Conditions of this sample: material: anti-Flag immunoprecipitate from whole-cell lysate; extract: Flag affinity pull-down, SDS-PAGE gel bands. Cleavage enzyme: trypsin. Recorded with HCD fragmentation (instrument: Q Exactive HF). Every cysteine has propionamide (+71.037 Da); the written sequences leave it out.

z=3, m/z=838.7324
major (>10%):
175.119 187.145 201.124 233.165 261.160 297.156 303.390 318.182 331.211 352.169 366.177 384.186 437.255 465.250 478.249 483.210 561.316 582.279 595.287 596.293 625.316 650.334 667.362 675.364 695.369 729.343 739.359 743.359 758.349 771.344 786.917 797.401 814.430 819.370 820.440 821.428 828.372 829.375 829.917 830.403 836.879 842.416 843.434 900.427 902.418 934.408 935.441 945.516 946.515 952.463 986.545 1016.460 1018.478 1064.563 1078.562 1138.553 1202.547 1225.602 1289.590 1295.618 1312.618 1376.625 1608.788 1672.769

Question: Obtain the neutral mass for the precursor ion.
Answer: 2513.175 Da, calculated as (m/z − 1.00728) × 3.

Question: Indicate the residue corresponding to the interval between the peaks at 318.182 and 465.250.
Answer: The spacing of 147.068 matches phenylalanine (F), whose residue mass is 147.068.

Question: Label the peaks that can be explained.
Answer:
175.119 → y1
331.211 → y3
478.249 → y4
625.316 → y5
739.359 → y6
902.418 → y7
1016.460 → y8
1202.547 → y9
1289.590 → y10
1376.625 → y11
1672.769 → y14
836.879 → y14^2
261.160 → b2
318.182 → b3
465.250 → b4
743.359 → b6
842.416 → b7
1138.553 → b10
1225.602 → b11
1312.618 → b12
561.316 → y5-64
952.463 → y8-64
828.372 → y14-17^2
1295.618 → b12-17
233.165 → a2
437.255 → a4
814.430 → a7
297.156 → int. PAQ
352.169 → int. GFF
384.186 → int. PAQS
483.210 → int. GFFM

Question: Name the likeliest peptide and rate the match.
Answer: FLGFFMVPAQSSWNYNFM[Oxidation]GVR (0.99)

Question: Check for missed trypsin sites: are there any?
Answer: Zero missed sites.